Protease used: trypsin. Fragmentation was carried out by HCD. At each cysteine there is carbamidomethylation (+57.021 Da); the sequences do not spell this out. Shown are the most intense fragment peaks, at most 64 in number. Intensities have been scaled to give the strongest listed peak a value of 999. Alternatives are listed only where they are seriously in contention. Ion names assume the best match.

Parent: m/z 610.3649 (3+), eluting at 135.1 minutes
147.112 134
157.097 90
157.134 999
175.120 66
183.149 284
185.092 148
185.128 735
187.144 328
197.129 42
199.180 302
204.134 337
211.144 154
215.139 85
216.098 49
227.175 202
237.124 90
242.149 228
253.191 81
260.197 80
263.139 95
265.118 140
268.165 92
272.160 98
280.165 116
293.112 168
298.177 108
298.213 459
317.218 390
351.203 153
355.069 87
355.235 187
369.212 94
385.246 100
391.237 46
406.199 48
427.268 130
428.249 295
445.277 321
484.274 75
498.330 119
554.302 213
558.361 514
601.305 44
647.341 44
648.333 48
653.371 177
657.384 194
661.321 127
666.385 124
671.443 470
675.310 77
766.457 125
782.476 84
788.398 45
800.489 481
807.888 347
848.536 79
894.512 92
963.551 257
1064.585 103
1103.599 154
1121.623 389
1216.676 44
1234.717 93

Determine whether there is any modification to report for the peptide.
No reportable modification.

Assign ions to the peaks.
147.11 (y1 +K), 204.13 (y2 +G), 317.22 (y3 +L), 445.28 (y4 +Q), 558.36 (y5 +I), 671.44 (y6 +I), 800.49 (y7 +E), 963.55 (y8 +Y), 1121.62 (y10 +GT), 666.39 (y12++ +PL), 185.13 (b2 +AI), 298.21 (b3 +L), 498.33 (b5 +LS), 427.27 (y4-H2O), 428.25 (y4-NH3), 782.48 (y7-H2O), 157.13 (a2), 157.10 (int(SP-CO)), 183.15 (int(PL-CO)), 185.09 (int(SP)), 199.18 (int(IL-CO)), 211.14 (int(PL)), 227.18 (int(IL)), 237.12 (int(TY-CO)), 242.15 (int(IQ)), 265.12 (int(TY)), 268.17 (int(PLG)), 272.16 (int(LGT)), 280.17 (int(LSP-H2O)), 293.11 (int(YE)), 298.18 (int(LSP)), 355.24 (int(IIQ)), 369.21 (int(PLGT)), 406.20 (int(YEI)), 484.27 (int(EIIQ)), 661.32 (int(PLGTYE))

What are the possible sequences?
AILLSPLGTYEIIQLGK - confident, 99%

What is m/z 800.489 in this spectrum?
The ion y7 gives the peak at m/z 800.489; it corresponds to the last 7 residues (EIIQLGK), charge 1+.

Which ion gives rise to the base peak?
mz=157.134; ion=a2; description=the first 2 residues (AI), charge 1+, minus CO

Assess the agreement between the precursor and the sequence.
Expected m/z 610.3643; deviation +1.0 ppm.

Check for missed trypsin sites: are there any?
Zero missed sites.